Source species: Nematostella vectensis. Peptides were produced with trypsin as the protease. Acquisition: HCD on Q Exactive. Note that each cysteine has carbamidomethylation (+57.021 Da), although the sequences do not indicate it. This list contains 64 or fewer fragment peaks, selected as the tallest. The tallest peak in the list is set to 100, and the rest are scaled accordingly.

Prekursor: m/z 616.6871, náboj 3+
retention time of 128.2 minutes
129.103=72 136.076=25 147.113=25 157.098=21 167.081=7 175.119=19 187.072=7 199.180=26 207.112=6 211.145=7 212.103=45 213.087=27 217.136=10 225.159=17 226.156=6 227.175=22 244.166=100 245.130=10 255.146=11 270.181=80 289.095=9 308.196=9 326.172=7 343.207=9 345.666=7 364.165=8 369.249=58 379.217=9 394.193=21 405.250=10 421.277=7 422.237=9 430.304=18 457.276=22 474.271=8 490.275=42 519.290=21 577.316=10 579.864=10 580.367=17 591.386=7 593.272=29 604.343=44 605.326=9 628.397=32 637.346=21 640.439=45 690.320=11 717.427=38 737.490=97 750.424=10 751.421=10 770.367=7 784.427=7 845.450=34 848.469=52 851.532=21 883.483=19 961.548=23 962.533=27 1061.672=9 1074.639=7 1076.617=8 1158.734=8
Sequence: FSFPNPPPLNPPILGLK (very high, 99%)
Bonds covered: 8 of 16; Protein match: ATP-binding cassette sub-family F member 1 (NEMVEDRAFT_v1g172449, A7SNE4); Position in protein: 336-352; Order taken from the database: F1-N5, P8-L9, P12-I13, L14-L16
Identified fragments:
129.103=72 [y1-H2O] 136.076=25 [?] 147.113=25 [y1] 157.098=21 [?] 167.081=7 [?] 175.119=19 [?] 187.072=7 [?] 199.180=26 [?] 207.112=6 [a2] 211.145=7 [?] 212.103=45 [?] 213.087=27 [?] 217.136=10 [?] 225.159=17 [?] 226.156=6 [?] 227.175=22 [?] 244.166=100 [?] 245.130=10 [?] 255.146=11 [?] 270.181=80 [?] 289.095=9 [?] 308.196=9 [int. PPL] 326.172=7 [?] 343.207=9 [?] 345.666=7 [?] 364.165=8 [b3-H2O] 369.249=58 [y7(2+)] 379.217=9 [?] 394.193=21 [?] 405.250=10 [int. PPPL] 421.277=7 [?] 422.237=9 [int. PPLN] 430.304=18 [y4] 457.276=22 [?] 474.271=8 [?] 490.275=42 [?] 519.290=21 [int. PPPLN] 577.316=10 [?] 579.864=10 [y11(2+)] 580.367=17 [?] 591.386=7 [int. PPILGL] 593.272=29 [b5] 604.343=44 [?] 605.326=9 [?] 628.397=32 [y12(2+)] 637.346=21 [?] 640.439=45 [y6] 690.320=11 [b6] 717.427=38 [?] 737.490=97 [y7] 750.424=10 [?] 751.421=10 [?] 770.367=7 [?] 784.427=7 [?] 845.450=34 [?] 848.469=52 [?] 851.532=21 [y8] 883.483=19 [?] 961.548=23 [?] 962.533=27 [?] 1061.672=9 [y10] 1074.639=7 [?] 1076.617=8 [?] 1158.734=8 [y11]